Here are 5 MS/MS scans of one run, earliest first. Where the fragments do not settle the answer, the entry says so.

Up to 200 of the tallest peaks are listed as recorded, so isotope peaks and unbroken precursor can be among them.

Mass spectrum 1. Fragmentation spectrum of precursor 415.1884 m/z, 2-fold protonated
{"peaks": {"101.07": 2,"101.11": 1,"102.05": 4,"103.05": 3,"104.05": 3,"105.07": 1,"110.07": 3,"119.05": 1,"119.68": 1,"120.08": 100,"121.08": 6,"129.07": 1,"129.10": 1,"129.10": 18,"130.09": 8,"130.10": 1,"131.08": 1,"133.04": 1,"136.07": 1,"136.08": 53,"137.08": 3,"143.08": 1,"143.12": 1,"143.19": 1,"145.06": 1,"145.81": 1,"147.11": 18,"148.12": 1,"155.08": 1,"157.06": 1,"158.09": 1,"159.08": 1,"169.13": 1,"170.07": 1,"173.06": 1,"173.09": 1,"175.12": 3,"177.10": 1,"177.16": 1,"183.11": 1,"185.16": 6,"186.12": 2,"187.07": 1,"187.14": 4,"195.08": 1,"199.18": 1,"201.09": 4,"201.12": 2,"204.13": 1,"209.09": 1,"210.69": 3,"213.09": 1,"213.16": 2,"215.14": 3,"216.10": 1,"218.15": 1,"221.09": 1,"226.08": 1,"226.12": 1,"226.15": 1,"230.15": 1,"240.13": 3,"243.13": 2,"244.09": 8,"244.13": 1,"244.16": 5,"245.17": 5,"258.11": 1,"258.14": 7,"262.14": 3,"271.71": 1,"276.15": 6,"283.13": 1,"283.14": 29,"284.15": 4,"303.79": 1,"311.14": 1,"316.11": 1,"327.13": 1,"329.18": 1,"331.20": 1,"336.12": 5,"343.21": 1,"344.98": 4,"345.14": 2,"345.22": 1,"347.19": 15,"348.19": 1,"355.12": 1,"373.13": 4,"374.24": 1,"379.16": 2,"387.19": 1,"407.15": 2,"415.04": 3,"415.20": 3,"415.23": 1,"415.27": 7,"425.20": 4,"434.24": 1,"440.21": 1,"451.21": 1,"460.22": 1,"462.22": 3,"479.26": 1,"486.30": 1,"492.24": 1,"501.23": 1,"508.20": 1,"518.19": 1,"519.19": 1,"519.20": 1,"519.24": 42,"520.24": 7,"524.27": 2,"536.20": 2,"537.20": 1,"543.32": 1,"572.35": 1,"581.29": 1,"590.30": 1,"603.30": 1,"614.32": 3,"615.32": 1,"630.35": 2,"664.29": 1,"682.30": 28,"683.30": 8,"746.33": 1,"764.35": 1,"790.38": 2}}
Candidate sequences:
- FYGDAEK | high
Elemental formula: C38H52N8O13
Mass error: -3.8 ppm
Intensity explained: 73%
Bond coverage: 6 of 6
Source protein: Calreticulin (LOC116307343, A0A6P8J0L6)
Labelled peaks: 120.08 = imm(F) | 136.08 = imm(Y) | 519.24 = y5+ | 283.14 = a2+ | 682.30 = y6+ | 129.10 = y1-H2O+ | 147.11 = y1+ | 347.19 = y3+ | 130.09 = y1-NH3+ | 244.09 = internal GDA | 683.30 = y6+ 13C | 520.24 = y5+ 13C | 258.14 = y2-H2O+ | 276.15 = y2+ | 121.08 = imm(F) 13C | 336.12 = internal YGD | 373.13 = internal GDAE | 201.09 = internal AE | 284.15 = a2+ 13C | 102.05 = imm(E) | 137.08 = imm(Y) 13C | 462.22 = y4+ | 407.15 = internal YGDA | 501.23 = y5-H2O+ | 173.06 = internal GD | 348.19 = y3+ 13C | 173.09 = internal AE-CO | 311.14 = b2+ | 221.09 = internal YG | 130.10 = y1-H2O+ 13C | 664.29 = y6-H2O+ | 159.08 = internal DA-CO | 187.07 = internal DA | 148.12 = y1+ 13C | 316.11 = internal DAE | 101.11 = imm(K) | 145.06 = internal GD-CO | 329.18 = y3-H2O+

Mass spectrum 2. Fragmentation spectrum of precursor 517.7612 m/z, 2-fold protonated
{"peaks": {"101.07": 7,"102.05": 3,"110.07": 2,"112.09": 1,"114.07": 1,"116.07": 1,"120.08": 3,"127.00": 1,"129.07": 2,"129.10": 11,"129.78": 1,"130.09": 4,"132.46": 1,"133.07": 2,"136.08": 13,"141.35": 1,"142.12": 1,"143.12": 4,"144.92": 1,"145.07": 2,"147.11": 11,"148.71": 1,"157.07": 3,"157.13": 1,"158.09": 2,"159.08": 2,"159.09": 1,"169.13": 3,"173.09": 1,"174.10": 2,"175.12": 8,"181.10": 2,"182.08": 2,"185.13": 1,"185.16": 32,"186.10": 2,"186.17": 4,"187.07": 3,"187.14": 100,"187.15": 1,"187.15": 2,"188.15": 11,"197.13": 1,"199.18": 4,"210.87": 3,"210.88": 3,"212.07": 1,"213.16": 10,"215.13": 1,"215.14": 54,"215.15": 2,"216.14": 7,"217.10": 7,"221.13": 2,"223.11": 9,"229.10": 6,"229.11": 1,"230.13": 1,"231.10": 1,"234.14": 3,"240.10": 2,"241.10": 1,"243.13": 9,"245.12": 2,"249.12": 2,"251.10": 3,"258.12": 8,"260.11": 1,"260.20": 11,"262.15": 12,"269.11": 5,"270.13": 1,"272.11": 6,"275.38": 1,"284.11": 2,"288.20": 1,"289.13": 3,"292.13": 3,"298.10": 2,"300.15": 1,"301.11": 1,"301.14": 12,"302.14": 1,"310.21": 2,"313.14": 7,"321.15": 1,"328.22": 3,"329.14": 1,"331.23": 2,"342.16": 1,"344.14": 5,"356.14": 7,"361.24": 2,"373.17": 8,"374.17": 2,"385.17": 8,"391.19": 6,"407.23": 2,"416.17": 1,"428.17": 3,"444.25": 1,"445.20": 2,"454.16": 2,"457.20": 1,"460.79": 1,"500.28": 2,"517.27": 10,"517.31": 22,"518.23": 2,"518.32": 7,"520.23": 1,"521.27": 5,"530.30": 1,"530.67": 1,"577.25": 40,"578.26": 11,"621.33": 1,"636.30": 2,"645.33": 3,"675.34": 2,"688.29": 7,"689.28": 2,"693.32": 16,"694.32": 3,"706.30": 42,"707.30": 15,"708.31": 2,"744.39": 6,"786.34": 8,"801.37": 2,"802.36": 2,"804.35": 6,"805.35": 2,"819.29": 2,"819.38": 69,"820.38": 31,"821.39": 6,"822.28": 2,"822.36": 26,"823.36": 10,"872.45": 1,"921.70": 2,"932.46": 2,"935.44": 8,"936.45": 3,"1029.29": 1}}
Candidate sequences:
- VLEGDC(+57.02)TLK | very high
Elemental formula: C43H75N11O16S
Mass error: -3.4 ppm
Intensity explained: 18%
Bond coverage: 8 of 8
Source protein: threonine--tRNA ligase (LOC116290783, A0A6P8HM74)
Labelled peaks: 185.16 = a2+ | 822.36 = y7+ | 693.32 = y6+ | 129.10 = y1-H2O+ | 147.11 = y1+ | 260.20 = y2+ | 823.36 = y7+ 13C | 213.16 = b2+ | 935.44 = y8+ | 804.35 = y7-H2O+ | 521.27 = y4+ | 186.17 = a2+ 13C | 130.09 = y1-NH3+ | 694.32 = y6+ 13C | 102.05 = imm(E) | 936.45 = y8+ 13C | 361.24 = y3+ | 636.30 = y5+
Likely also present: TLLEGEESR [z=2] - 175.12 = y1+ | 215.14 = b2+ | 262.15 = y2+ | 328.22 = b3+ | 391.19 = y3+ | 520.23 = y4+ | 577.25 = y5+ | 706.30 = y6+ | 819.38 = y7+ | 932.46 = y8+

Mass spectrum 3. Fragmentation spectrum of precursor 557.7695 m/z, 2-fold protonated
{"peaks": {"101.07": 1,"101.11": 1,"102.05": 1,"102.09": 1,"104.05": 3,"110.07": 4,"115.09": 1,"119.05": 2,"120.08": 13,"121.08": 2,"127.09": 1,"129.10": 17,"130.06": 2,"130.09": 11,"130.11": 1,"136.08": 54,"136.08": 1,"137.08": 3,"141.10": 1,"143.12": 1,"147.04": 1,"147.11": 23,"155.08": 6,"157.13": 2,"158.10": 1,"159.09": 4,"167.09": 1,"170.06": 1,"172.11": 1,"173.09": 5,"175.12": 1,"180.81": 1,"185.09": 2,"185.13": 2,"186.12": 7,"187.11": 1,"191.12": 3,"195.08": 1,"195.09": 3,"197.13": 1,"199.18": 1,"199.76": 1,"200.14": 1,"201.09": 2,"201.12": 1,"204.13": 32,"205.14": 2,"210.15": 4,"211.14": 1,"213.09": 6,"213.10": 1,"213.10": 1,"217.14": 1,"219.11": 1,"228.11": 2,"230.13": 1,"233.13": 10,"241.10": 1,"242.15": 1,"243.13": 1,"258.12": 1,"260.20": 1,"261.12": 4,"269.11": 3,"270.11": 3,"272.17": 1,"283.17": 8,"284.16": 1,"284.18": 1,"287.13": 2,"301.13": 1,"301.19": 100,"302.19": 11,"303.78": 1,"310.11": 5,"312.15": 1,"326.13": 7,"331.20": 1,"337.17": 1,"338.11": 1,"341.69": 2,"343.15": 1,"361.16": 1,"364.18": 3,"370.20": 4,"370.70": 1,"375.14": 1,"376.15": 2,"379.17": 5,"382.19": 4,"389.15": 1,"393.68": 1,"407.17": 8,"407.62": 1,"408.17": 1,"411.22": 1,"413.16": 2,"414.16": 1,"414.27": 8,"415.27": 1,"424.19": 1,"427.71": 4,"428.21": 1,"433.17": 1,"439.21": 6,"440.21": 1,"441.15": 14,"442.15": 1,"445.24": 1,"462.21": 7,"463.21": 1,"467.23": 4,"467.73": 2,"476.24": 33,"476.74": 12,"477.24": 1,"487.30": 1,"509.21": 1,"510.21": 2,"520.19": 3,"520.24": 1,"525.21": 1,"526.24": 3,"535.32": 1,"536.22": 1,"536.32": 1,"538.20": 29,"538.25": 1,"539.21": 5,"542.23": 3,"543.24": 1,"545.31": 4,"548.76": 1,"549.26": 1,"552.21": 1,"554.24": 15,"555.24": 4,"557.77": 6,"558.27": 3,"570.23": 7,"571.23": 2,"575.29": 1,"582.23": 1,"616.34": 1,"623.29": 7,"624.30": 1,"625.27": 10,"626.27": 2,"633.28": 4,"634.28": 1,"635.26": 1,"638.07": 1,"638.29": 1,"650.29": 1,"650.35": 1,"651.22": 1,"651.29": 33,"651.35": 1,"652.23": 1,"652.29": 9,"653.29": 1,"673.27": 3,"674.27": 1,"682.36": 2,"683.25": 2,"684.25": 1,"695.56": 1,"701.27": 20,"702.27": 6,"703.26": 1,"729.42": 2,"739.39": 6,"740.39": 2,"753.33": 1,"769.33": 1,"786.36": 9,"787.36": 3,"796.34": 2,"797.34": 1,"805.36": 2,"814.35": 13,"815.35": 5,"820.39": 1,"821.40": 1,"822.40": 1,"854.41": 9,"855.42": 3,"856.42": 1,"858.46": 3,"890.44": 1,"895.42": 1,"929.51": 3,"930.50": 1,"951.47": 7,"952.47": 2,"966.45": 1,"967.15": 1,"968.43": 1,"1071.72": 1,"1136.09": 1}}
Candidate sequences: no confident match

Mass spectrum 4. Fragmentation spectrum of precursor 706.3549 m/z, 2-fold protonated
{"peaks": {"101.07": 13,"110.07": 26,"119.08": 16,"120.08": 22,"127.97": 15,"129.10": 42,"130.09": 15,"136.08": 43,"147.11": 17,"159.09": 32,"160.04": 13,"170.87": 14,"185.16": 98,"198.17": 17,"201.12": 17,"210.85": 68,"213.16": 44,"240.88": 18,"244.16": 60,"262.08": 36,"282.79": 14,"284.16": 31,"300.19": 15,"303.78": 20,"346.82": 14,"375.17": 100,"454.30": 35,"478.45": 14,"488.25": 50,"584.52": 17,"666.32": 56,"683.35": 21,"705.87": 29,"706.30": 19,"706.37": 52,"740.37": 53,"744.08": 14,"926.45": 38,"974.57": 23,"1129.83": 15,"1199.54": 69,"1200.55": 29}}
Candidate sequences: none found

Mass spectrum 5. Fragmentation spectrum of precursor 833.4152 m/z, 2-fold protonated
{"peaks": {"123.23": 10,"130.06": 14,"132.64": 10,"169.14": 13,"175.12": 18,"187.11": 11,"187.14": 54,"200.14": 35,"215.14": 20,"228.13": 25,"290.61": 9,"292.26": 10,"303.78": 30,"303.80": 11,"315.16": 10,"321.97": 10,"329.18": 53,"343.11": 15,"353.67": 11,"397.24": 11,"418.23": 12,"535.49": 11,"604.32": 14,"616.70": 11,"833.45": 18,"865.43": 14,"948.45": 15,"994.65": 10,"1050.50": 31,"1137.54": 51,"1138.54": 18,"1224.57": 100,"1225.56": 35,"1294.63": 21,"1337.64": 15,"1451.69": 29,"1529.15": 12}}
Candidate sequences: not identified

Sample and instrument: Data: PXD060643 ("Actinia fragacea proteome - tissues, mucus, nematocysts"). Origin (species): Actinia fragacea. Protein digestion was performed with trypsin. Run on Q Exactive HF, fragmented with HCD.